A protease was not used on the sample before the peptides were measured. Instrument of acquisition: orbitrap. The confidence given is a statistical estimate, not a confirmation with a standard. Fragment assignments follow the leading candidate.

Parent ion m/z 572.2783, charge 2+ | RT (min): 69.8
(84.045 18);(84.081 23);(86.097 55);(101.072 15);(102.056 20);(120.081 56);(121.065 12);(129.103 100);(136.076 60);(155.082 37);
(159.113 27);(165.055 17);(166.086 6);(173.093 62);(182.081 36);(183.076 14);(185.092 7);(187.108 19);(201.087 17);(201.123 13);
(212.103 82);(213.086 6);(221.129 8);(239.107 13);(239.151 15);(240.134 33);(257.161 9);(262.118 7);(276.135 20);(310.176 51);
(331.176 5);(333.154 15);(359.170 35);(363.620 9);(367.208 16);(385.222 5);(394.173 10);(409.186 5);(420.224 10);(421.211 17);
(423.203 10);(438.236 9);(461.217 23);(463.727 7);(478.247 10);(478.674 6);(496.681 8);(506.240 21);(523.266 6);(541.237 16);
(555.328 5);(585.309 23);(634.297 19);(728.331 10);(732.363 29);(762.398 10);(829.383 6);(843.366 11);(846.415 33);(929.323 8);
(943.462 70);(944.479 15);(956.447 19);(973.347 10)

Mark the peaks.
  84.045 imm E-H2O
  84.081 imm K-NH3
  101.072 imm Q
  102.056 a1
  120.081 imm F
  136.076 imm Y
  173.093 a2
  182.081 y1
  183.076 b2-H2O
  201.087 b2
  212.103 int PN
  257.161 int QK
  262.118 int NF
  276.135 int FQ
  310.176 y2
  359.170 int PNF
  394.173 b4-H2O
  409.186 int NFF
  420.224 y3-H2O
  421.211 y3-NH3
  423.203 int FFQ
  438.236 y3
  463.727 y7-NH3^2
  506.240 int PNFF
  541.237 b5-H2O
  585.309 y4
  634.297 int PNFFQ
  762.398 int PNFFQK
  829.383 y6-NH3
  846.415 y6
  943.462 y7

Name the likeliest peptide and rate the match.
EAPNFFQKY
Est. probability: 99%

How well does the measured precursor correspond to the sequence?
Theory gives m/z 572.2771; the error is then +2.1 ppm.

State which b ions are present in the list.
b2.

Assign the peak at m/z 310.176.
The peak at m/z 310.176 belongs to y2, i.e. the last 2 residues (KY), charge 1+.

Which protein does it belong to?
Poly(A) polymerase alpha (PAPOLA, P51003), residues 363 to 371.